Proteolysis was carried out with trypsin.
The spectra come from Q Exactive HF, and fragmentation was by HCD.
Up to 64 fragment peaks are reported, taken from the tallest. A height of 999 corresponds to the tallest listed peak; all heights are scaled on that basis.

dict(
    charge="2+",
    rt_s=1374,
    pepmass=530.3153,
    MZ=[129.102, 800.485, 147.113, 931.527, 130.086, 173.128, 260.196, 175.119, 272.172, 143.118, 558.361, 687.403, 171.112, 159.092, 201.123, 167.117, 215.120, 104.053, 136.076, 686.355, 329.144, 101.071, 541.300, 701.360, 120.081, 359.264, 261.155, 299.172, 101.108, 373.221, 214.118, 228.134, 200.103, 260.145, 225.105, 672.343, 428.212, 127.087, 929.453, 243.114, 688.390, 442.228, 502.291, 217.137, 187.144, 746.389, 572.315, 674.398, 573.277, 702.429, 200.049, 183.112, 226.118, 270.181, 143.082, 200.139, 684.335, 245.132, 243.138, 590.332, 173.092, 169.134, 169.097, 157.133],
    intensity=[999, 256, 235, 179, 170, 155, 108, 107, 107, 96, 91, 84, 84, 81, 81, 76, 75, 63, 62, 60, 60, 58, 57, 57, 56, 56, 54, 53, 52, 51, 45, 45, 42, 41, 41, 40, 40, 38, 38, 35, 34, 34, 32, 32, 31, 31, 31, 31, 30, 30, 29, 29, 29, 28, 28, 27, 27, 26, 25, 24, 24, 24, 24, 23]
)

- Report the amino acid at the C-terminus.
  K = lysine.

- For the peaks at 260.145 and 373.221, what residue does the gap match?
  The match is leucine or isoleucine (L/I): gap 113.076, residue mass 113.084.

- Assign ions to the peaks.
  - y1-H2O, 129.102
- y7, 800.485
- y1, 147.113
- y8, 931.527
- y1-NH3, 130.086
- y2, 260.196
- y5, 558.361
- y6, 687.403
- imm(M), 104.053
- int. EAQ, 329.144
- imm(Q), 101.071
- b6, 701.360
- y3, 359.264
- int. AQV, 299.172
- a1, 101.108
- b3, 373.221
- b2, 260.145
- int. EAQV, 428.212
- b2-NH3, 243.114
- int. LEAQ, 442.228
- b6-NH3, 684.335

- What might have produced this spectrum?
  KMLEAQVLK (confidence 99%)

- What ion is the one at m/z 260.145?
  The ion at m/z 260.145 is b2, corresponding to the first 2 residues (KM), charge 1+.